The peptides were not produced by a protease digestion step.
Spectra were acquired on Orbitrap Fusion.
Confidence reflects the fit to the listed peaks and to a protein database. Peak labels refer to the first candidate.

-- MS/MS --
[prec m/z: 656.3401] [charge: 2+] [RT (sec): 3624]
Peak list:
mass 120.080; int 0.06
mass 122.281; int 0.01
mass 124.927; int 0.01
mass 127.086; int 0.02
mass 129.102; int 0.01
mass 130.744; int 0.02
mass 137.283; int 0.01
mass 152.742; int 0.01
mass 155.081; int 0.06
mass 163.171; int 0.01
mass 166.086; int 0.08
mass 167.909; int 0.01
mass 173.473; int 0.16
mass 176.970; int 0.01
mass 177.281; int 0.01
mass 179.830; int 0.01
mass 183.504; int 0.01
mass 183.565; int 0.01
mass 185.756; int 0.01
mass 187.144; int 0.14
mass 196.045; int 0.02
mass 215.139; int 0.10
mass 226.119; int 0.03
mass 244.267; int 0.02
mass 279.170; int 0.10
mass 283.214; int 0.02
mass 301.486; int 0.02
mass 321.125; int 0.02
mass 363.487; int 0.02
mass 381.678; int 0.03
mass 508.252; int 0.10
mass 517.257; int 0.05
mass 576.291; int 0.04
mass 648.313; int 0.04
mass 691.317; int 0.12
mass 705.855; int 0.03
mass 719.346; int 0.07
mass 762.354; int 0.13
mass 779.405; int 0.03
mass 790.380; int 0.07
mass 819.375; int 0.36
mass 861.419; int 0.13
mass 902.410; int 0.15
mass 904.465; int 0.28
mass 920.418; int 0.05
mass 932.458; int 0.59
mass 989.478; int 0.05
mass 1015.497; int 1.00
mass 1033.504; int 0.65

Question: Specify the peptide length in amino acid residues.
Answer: Residue count: 14.

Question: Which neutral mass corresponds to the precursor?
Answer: 1310.666 Da, found by subtracting 1.00728 from the m/z and multiplying the difference by 2.

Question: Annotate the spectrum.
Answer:
| m/z | ion |
|---|---|
| 166.086 | y1 |
| 279.170 | y2 |
| 155.081 | b2 |
| 226.119 | b3 |
| 576.291 | b7 |
| 691.317 | b8 |
| 762.354 | b9 |
| 381.678 | b9(2+) |
| 819.375 | b10 |
| 932.458 | b11 |
| 1033.504 | b12 |
| 517.257 | b12(2+) |
| 1015.497 | b12-H2O |
| 508.252 | b12-H2O(2+) |
| 127.086 | a2 |
| 904.465 | a11 |
| 187.144 | int. IT-CO |
| 215.139 | int. IT |
| 120.080 | immonium F |

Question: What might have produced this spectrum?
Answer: GPAAAAHDAGITIF
Match confidence: 99%

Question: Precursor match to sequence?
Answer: The calculated m/z comes out at 656.3382, for an error of +2.9 ppm.

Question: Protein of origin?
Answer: Cochlin (COCH, O43405), residues 484 to 497.

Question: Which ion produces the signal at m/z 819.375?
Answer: Identity of m/z 819.375: b10 - the first 10 residues (GPAAAAHDAG), charge 1+.

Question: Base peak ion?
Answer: m/z 1015.497 is b12-H2O: the first 12 residues (GPAAAAHDAGIT), charge 1+ after loss of water.